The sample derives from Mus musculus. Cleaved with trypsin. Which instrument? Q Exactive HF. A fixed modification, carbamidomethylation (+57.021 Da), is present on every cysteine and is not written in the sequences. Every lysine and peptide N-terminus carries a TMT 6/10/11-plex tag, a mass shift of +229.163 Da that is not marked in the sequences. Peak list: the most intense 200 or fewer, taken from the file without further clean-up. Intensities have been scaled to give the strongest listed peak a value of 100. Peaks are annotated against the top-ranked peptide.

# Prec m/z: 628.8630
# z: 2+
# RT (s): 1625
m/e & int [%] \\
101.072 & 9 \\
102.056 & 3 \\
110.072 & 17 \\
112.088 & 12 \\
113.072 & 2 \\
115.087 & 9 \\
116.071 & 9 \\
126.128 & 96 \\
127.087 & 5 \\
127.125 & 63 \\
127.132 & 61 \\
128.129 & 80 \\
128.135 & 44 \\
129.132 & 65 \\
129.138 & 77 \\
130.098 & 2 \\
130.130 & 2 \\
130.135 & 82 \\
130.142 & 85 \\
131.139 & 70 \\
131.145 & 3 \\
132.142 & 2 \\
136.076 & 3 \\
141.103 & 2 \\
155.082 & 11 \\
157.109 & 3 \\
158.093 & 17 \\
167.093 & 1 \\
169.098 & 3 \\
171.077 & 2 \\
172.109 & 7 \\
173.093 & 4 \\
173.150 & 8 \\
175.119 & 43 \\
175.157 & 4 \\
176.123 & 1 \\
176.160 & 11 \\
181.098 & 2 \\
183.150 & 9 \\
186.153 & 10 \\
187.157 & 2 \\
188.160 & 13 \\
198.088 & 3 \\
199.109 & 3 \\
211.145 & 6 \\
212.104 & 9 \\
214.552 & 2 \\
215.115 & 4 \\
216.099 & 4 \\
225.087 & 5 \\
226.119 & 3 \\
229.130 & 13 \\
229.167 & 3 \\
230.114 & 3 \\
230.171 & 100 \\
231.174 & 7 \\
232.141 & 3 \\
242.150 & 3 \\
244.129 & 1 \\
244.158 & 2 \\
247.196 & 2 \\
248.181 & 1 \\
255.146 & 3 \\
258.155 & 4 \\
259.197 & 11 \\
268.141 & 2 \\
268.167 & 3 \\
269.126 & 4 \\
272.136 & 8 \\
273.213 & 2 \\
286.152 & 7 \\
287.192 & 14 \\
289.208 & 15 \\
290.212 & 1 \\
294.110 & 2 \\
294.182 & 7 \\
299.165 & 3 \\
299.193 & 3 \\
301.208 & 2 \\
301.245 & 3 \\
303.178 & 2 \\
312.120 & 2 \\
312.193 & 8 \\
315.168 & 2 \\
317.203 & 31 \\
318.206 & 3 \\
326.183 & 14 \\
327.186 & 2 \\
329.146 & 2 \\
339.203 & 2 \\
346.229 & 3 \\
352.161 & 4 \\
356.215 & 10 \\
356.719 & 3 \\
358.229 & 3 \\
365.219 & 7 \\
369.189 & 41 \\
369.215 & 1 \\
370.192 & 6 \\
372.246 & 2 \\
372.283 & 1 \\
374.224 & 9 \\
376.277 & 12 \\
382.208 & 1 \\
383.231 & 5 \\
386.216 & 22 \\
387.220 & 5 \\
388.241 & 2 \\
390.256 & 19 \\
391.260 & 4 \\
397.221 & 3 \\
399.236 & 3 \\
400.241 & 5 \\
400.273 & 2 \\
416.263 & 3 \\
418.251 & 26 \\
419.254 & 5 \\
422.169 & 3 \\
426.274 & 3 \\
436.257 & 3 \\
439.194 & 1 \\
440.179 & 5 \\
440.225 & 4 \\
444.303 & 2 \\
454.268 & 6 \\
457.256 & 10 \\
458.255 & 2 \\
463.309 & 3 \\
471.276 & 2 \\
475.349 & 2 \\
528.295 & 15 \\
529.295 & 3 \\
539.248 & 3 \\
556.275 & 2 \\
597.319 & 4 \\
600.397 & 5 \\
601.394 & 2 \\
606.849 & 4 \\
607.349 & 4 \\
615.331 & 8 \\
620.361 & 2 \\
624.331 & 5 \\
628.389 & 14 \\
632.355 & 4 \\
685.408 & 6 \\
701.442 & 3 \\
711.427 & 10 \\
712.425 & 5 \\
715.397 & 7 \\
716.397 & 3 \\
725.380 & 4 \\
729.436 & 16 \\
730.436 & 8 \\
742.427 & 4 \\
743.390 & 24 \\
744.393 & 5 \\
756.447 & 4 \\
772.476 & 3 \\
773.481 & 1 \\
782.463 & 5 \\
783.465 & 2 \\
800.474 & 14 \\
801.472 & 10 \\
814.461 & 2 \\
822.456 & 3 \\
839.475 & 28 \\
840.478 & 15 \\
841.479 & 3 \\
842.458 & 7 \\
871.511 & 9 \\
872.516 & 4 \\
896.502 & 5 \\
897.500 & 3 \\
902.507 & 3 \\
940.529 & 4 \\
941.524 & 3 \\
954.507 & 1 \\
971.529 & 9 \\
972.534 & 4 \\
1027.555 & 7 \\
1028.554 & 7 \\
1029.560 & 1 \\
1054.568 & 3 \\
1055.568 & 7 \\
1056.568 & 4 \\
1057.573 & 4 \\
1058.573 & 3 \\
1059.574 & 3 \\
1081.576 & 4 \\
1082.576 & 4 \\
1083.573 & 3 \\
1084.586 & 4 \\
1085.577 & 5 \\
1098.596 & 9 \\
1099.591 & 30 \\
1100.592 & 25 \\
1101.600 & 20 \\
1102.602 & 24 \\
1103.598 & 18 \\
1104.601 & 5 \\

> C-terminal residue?
Arginine [R].

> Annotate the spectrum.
{"175.119": "y1", "232.141": "y2", "386.216": "y4", "457.256": "y5", "229.130": "y5++", "528.295": "y6", "742.427": "y8", "839.475": "y9", "940.529": "y10", "317.203": "b1", "418.251": "b2", "729.436": "b5", "800.474": "b6", "871.511": "b7", "157.109": "y1-H2O", "158.093": "y1-NH3", "215.115": "y2-NH3", "272.136": "y3-NH3", "369.189": "y4-NH3", "440.225": "y5-NH3", "822.456": "y9-NH3", "400.241": "b2-H2O", "711.427": "b5-H2O", "782.463": "b6-H2O", "289.208": "a1", "390.256": "a2", "701.442": "a5", "772.476": "a6", "212.104": "PGG internal", "226.119": "APG internal", "244.129": "TAA internal", "294.182": "TPL-H2O internal", "312.193": "TPL internal", "383.231": "PLTA internal", "454.268": "PLTAA internal", "112.088": "immonium R-NH3", "230.171": "whole tag", "126.128": "reporter", "127.125": "reporter", "127.132": "reporter", "128.129": "reporter", "128.135": "reporter", "129.132": "reporter", "129.138": "reporter", "130.130": "reporter", "130.135": "reporter", "130.142": "reporter", "131.139": "reporter", "131.145": "reporter", "132.142": "reporter isotope", "176.123": "y1 isotope", "231.174": "whole tag isotope", "290.212": "a1 isotope", "318.206": "b1 isotope", "370.192": "y4-NH3 isotope", "387.220": "y4 isotope", "391.260": "a2 isotope", "419.254": "b2 isotope", "458.255": "y5 isotope", "529.295": "y6 isotope", "712.425": "b5-H2O isotope", "730.436": "b5 isotope", "773.481": "a6 isotope", "783.465": "b6-H2O isotope", "801.472": "b6 isotope", "840.478": "y9 isotope", "841.479": "y9 2nd isotope", "872.516": "b7 isotope"}

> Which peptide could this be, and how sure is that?
1) STPLTAAPGGR | confident, 99%

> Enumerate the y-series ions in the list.
y1, y2, y4, y5, y6, y8, y9 and y10.

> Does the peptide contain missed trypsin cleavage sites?
No, none.

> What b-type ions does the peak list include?
b1, b2, b5, b6 and b7.

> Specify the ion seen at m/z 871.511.
You are looking at b7 at m/z 871.511, which corresponds to the first 7 residues (STPLTAA), charge 1+.